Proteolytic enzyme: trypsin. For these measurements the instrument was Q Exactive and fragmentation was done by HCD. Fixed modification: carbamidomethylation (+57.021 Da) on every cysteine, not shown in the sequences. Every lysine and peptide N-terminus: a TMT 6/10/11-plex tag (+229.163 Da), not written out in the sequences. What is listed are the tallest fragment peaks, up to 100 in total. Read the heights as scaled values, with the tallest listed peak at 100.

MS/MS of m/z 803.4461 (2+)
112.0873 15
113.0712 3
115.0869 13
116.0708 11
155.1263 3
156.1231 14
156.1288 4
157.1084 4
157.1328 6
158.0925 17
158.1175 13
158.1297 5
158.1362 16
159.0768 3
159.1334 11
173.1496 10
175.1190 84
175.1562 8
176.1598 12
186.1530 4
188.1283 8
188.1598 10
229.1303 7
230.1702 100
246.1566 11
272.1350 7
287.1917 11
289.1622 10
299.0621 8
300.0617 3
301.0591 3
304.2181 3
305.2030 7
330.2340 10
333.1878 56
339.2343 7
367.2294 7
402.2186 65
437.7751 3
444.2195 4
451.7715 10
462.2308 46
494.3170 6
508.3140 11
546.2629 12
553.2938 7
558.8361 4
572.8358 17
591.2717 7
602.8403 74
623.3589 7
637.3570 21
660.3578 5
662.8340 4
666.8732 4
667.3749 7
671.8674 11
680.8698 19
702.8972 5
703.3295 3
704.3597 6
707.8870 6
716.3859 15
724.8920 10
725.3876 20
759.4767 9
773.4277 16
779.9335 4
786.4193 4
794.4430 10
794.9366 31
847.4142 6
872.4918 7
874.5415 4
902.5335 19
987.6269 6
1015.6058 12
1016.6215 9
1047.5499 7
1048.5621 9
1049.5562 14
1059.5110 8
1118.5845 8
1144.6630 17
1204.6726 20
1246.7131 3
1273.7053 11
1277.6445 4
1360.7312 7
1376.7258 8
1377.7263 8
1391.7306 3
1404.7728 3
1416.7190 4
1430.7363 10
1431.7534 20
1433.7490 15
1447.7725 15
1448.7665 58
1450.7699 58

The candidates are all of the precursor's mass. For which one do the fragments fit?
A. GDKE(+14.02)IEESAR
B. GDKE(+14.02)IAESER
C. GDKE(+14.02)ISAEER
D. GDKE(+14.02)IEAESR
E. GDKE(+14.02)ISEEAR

A, sequence GDKE(+14.02)IEESAR.

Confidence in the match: probable, 90%
Identified fragments: [(112.0873, "immonium R-NH3"), (157.1084, "y1-H2O"), (158.0925, "y1-NH3"), (159.0768, "int(SA)"), (175.1190, "y1"), (229.1303, "y2-NH3"), (230.1702, "whole tag"), (246.1566, "y2"), (287.1917, "b1"), (333.1878, "y3"), (402.2186, "b2"), (444.2195, "y4-H2O"), (462.2308, "y4"), (508.3140, "b5++"), (572.8358, "b6++"), (591.2717, "y5"), (602.8403, "y8++"), (637.3570, "b7++"), (660.3578, "y9++"), (671.8674, "b8-H2O++"), (680.8698, "b8++"), (704.3597, "y6"), (716.3859, "b9++"), (759.4767, "b3"), (794.4430, "parent-H2O++"), (794.9366, "parent-NH3++"), (847.4142, "y7"), (874.5415, "a4"), (902.5335, "b4"), (1144.6630, "b6"), (1204.6726, "y8"), (1273.7053, "b7"), (1360.7312, "b8")]